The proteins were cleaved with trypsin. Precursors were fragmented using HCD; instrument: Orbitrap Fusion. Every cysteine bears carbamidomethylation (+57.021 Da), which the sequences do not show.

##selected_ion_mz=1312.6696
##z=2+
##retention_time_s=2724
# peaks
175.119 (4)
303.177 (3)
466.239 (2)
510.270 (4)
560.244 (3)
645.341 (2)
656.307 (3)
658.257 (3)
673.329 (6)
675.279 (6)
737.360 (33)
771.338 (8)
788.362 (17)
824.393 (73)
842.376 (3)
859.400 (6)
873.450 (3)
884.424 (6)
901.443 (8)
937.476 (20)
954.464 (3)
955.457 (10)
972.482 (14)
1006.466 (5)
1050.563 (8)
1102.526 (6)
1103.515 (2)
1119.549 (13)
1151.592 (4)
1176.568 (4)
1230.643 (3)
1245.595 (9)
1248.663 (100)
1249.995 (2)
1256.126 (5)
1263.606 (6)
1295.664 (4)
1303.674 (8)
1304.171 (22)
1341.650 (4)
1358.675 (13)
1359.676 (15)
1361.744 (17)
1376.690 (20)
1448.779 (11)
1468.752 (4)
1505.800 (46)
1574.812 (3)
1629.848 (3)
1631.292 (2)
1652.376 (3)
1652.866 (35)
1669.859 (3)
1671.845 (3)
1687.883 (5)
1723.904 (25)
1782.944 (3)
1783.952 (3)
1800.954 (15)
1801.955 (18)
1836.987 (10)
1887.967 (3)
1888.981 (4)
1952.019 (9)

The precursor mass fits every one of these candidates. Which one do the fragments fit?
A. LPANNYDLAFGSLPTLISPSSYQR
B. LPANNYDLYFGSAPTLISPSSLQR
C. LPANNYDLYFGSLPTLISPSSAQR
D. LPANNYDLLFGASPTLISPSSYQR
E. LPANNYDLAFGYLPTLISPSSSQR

A, i.e. LPANNYDLAFGSLPTLISPSSYQR.

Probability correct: 0.99
Marked peaks:
175.119,y1+
303.177,y2+
466.239,y3+
737.360,y6+
824.393,y7+
937.476,y8+
1050.563,y9+
1248.663,y11+
1361.744,y12+
1448.779,y13+
1505.800,y14+
1652.866,y15+
1723.904,y16+
1836.987,y17+
1952.019,y18+
1256.126,y23++
510.270,b5+
673.329,b6+
788.362,b7+
901.443,b8+
972.482,b9+
1119.549,b10+
1176.568,b11+
1263.606,b12+
1376.690,b13+
1687.883,b16+
1800.954,b17+
1230.643,y11-H2O+
656.307,b6-NH3+
771.338,b7-NH3+
884.424,b8-NH3+
954.464,b9-H2O+
955.457,b9-NH3+
1102.526,b10-NH3+
1245.595,b12-H2O+
1358.675,b13-H2O+
1359.676,b13-NH3+
1669.859,b16-H2O+
1782.944,b17-H2O+
645.341,a6+
873.450,a8+
1303.674,p-H2O++
1304.171,p-NH3++
560.244,internal PANNY
675.279,internal PANNYD
1783.952,b17-H2O+ 13C
1801.955,b17+ 13C